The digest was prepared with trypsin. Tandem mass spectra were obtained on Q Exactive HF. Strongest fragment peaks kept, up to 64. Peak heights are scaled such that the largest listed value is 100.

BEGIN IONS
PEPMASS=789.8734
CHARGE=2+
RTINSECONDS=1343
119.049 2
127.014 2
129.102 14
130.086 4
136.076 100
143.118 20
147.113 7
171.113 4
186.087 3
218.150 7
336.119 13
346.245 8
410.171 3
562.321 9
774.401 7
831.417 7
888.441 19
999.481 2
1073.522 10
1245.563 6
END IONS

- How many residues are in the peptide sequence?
  It contains 16 residues.

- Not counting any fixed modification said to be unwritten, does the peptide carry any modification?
  Nope.

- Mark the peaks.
  147.113 → y1
218.150 → y2
346.245 → y3
562.321 → y5
774.401 → y7
831.417 → y8
888.441 → y9
1073.522 → y11
1245.563 → y13
171.113 → b2
129.102 → y1-18
130.086 → y1-17
999.481 → y10-17
143.118 → a2
186.087 → internal-GQ
336.119 → internal-YGD
136.076 → Y immonium

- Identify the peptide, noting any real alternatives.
  GLYGDGQGGPDTDKAK
Chance of being right: 99%

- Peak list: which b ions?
  b2.

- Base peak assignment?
  That peak, m/z 136.076, is Y immonium: the immonium ion of tyrosine.

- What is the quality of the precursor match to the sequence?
  Using the theoretical m/z of 789.8734, one obtains an error of +0.1 ppm.

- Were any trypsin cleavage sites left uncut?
  1: after K14.